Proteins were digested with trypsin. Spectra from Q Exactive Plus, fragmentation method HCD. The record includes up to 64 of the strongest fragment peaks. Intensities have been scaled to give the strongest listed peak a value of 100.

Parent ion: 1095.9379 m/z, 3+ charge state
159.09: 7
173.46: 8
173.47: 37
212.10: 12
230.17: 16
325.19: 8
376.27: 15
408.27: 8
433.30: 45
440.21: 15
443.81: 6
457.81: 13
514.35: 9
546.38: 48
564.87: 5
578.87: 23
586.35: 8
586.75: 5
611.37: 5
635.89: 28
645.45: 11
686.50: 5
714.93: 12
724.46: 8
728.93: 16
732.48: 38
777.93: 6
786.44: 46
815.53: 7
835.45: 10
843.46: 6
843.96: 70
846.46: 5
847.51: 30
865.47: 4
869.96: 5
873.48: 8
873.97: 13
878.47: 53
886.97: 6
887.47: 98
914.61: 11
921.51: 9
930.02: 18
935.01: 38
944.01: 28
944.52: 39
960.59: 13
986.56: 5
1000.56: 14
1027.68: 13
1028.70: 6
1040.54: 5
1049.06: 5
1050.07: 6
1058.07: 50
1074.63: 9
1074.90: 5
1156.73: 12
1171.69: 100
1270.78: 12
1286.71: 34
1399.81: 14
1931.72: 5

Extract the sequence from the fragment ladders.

For precursor m/z 1095.9379 and charge 3+: neutral mass 3284.792 Da.

From the C-terminus, the y series, with water plus one proton (19.018) as its origin:
y1 376.27: +357.25 = K(+229.16)
y2 433.30: +57.03 = G
y3 546.38: +113.08 = L/I
y4 645.45: +99.07 = V
y5 732.48: +87.03 = S
y6 847.51: +115.03 = D
y7 960.59: +113.08 = L/I
y8 1074.63: +114.04 = N
y9 1171.69: +97.06 = P
y10 1286.71: +115.02 = D
y11 1399.81: +113.10 = L/I
Remainder from the last y ion to MH+: 1885.99 = a gap, not read here

In the b series, reading runs from the N-terminus and begins at a proton (1.007):
b2 686.50: +685.49 = tentatively K(+229.16) + V, after taking off the terminal +229.16, order unknown
b3 815.53: +129.03 = E
b4 914.61: +99.08 = V
b5 1027.68: +113.07 = L/I
b6 1156.73: +129.05 = E
b7 1270.78: +114.05 = N

Between the cleavages of b 1270.78 and y 1399.81, by the precursor mass: 616.22 = a gap, not read here

These steps get as far as <gap 685.49>EVLEN<gap 616.22>LDPNLDSVLGK(tmt), leaving the gaps open. I and L are not distinguished.

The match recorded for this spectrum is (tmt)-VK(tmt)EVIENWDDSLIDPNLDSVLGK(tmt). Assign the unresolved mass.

(tmt)-VK(tmt) accounts for the 685.49 gap (calc. 685.489).
WDDSL accounts for the 616.22 gap (calc. 616.249).
Whole peptide: calculated 3284.811 Da, measured 3284.792.

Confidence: very strong
What each peak is:
imm. W	159.09
int PN	212.10
intact tag	230.17
int PNL	325.19
y1	376.27
b3²⁺	408.27
y2	433.30
int IDPN	440.21
b4²⁺	457.81
b5²⁺	514.35
y3	546.38
b6²⁺	578.87
y9²⁺	586.35
b7²⁺	635.89
y4	645.45
b2	686.50
b8²⁺	728.93
y5	732.48
b9-NH3²⁺	777.93
b9²⁺	786.44
b3	815.53
b10-NH3²⁺	835.45
b10²⁺	843.96
y6	847.51
b11-H2O²⁺	878.47
b11²⁺	887.47
b4	914.61
b12-H2O²⁺	935.01
b12²⁺	944.01
b12²⁺+i	944.52
y7	960.59
b13²⁺	1000.56
b5	1027.68
b14-H2O²⁺	1049.06
b14²⁺	1058.07
y8	1074.63
b6	1156.73
y9	1171.69
b7	1270.78
y10	1286.71
y11	1399.81